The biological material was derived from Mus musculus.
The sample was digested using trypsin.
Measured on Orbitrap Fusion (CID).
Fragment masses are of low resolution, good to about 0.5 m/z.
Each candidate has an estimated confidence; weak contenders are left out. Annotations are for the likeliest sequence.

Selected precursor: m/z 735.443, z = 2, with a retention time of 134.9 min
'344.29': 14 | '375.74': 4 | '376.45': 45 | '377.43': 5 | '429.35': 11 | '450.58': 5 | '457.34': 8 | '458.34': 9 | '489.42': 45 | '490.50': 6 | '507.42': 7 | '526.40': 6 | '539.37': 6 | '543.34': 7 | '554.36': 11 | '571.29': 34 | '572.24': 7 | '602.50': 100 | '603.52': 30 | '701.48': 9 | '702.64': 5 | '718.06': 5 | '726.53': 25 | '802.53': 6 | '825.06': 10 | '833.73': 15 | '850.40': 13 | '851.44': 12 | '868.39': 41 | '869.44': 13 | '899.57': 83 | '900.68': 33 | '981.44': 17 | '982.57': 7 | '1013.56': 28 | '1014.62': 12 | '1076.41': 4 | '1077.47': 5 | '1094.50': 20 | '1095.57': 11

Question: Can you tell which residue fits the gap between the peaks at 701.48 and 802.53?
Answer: The observed gap, 101.05, agrees with the residue mass of threonine (T), 101.05.

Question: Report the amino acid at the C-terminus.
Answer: K (lysine).

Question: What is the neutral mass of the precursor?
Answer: Result 1468.871 Da; calc: (m/z − 1.00728) × 2.

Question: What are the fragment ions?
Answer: 376.45 (y(1) +K[TMT6plex]), 489.42 (y(2) +I), 602.50 (y(3) +L), 701.48 (y(4) +V), 802.53 (y(5) +T), 899.57 (y(6) +P), 450.58 (y(6)++), 1013.56 (y(7) +N), 507.42 (y(7)++), 344.29 (b(3) +LDD), 457.34 (b(4) +I), 571.29 (b(5) +N), 868.39 (b(8) +PTV), 981.44 (b(9) +L), 1094.50 (b(10) +I), 554.36 (b(5)-NH3), 850.40 (b(8)-H2O), 1076.41 (b(10)-H2O), 1077.47 (b(10)-NH3), 429.35 (a(4)), 543.34 (a(5)), 726.53 (precursor-H2O++), 377.43 (y(1) iso1), 490.50 (y(2) iso1), 572.24 (b(5) iso1), 603.52 (y(3) iso1), 702.64 (y(4) iso1), 869.44 (b(8) iso1), 900.68 (y(6) iso1), 982.57 (b(9) iso1), 1014.62 (y(7) iso1), 1095.57 (b(10) iso1)

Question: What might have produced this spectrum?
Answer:
1. LDDINPTVLIK[TMT6plex] (confidence 99%)

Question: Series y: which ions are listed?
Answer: y1, y2, y3, y4, y5, y6 and y7.

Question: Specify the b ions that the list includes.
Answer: b3, b4, b5, b8, b9 and b10.

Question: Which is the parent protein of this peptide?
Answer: Prostaglandin G/H synthase 2 (Ptgs2, Q05769), residues 588 to 598.

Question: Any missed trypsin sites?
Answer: Missed sites: 0.